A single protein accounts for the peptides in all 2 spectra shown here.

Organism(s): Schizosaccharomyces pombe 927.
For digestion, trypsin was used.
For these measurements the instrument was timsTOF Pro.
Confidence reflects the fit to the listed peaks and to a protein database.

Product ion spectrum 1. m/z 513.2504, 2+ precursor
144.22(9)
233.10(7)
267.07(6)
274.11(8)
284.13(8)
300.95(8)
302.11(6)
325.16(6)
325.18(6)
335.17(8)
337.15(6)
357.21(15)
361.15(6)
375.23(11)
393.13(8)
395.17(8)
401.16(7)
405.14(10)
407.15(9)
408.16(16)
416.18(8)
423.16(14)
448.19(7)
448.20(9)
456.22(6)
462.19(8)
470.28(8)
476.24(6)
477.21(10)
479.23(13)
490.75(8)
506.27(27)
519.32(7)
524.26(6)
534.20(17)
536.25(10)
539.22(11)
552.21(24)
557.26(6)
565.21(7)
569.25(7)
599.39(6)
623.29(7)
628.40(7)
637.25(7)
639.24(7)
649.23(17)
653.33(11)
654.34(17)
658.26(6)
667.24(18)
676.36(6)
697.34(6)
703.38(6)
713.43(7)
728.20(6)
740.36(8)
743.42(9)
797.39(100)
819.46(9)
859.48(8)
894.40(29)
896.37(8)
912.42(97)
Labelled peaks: 375.23 -> y3 +EVK | 506.27 -> y4 +M | 653.33 -> y5 +F | 740.36 -> y6 +S | 797.39 -> y7 +G | 912.42 -> y8 +D | 357.21 -> y3-H2O | 894.40 -> y8-H2O | 448.20 -> y8-NH3(2+) | 408.16 -> FME internal
Sequence: LDGSFMEVK
Probability correct: 99%

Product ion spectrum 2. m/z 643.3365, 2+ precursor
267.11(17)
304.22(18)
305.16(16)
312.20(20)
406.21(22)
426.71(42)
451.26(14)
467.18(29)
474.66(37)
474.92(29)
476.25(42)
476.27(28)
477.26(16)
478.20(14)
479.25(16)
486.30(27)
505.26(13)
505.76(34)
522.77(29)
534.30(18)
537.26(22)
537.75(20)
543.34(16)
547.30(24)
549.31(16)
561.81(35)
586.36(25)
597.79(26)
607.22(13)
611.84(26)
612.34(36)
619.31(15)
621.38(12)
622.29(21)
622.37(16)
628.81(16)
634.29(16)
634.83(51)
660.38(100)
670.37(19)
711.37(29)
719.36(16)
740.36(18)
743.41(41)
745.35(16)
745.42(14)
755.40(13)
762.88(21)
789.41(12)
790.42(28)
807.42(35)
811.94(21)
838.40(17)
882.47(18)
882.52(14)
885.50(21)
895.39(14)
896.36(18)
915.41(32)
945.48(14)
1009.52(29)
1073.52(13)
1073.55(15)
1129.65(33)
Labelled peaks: 476.27 -> y4 | 547.30 -> y5 +A | 660.38 -> y6 +I | 807.42 -> y7 +M[Oxidation] | 1073.52 -> y9 +EH | 537.26 -> y9(2+) | 305.16 -> y2-NH3 | 1009.52 -> y9-CH4SO | 634.83 -> prec-NH3(2+)
Sequence: VIEHM[Oxidation]IAPGFR
Probability correct: 99%

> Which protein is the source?
DnaJ-related protein spj1 (spj1, O94625).

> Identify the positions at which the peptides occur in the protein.
VIEHMIAPGFR (182-192), LDGSFMEVK (302-310).

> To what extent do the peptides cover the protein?
Residues covered: 20; residues in the protein: 381; coverage: 5%.